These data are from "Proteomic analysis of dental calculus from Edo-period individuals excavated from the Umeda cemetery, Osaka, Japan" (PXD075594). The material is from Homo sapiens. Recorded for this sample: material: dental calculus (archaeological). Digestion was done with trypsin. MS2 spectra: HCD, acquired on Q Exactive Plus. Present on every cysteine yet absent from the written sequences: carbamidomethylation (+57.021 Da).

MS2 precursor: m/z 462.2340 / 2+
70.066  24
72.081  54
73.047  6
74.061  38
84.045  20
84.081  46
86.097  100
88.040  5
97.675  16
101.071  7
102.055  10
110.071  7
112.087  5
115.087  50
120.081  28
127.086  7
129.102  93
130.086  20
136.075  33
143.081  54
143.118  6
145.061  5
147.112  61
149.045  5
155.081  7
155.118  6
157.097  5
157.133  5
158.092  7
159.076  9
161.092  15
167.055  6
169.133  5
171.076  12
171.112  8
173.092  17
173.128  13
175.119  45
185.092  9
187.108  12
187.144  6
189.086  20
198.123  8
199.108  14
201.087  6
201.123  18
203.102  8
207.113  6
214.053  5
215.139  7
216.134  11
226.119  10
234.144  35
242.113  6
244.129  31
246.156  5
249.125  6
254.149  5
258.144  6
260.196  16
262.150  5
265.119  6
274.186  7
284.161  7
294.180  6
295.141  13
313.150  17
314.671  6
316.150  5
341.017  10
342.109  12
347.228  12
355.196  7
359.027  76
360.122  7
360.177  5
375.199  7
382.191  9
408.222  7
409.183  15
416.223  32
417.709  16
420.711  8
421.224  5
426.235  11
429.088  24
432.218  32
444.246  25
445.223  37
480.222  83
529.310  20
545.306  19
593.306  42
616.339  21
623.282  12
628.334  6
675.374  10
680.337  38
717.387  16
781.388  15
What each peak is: 86.10 immonium L/I; 480.22 y_4; 143.08 b_2; 115.09 a_2; 175.12 y_1; 593.31 y_5; 74.06 immonium T; 680.34 y_6; 416.22 y_4-CH4SO; 244.13 b_3; 444.25 b_5; 616.34 y_6-CH4SO; 529.31 y_5-CH4SO; 313.15 b_4-H2O; 417.71 y_8-H2O++; 717.39 y_7-CH4SO; 409.18 y_3; 781.39 y_7; 216.13 a_3; 426.24 b_5-H2O; 226.12 b_3-H2O; 382.19 y_7-H2O++; 158.09 y_1-NH3; 262.15 y_2; 112.09 immonium R-NH3
Sequence: AATSIAM(ox)SR
Certainty: 99%
PTMs: oxidation on M7 | Cleavages seen: 7 of 8 | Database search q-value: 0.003 | Protein match: Alpha-2-antiplasmin (SERPINF2, P08697) | Location: 395-403 | Protein's organism: Homo sapiens | Precursor neutral mass: 922.453 Da